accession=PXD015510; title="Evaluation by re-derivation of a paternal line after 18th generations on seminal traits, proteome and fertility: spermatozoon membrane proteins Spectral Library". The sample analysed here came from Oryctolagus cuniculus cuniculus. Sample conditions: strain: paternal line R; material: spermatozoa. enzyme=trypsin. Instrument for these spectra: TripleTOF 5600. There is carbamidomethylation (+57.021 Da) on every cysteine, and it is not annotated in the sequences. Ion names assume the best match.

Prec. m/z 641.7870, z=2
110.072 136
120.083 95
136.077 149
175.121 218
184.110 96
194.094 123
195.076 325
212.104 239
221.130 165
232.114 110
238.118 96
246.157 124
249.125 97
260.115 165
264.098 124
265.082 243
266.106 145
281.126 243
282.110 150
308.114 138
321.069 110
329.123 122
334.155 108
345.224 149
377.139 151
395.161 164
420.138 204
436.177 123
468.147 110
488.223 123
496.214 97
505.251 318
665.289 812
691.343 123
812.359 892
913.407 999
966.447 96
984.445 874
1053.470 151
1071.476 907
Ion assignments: y1 +R = 175.121, y2 +A = 246.157, y3 +V = 345.224, y5 +CC = 665.289, y6 +F = 812.359, y7 +T = 913.407, y8 +A = 984.445, y9 +S = 1071.476, b2 +NP = 212.104, y9-H2O = 1053.470, b2-H2O = 194.094, b2-NH3 = 195.076, b3-H2O = 281.126, b3-NH3 = 282.110, a2 = 184.110, int(TF-CO) = 221.130, int(TF) = 249.125, int(CC) = 321.069, int(CCV) = 420.138, immonium F = 120.083
Call: NPSATFCCVAR [0.99]
Theoretical neutral mass: 1281.5594 Da
Precursor mass error: +0.0 ppm
Explained intensity: 71%
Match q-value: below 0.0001
Organism: Oryctolagus cuniculus
Precursor neutral mass: 1281.559 Da
Residues the ladder does not order: N1-P2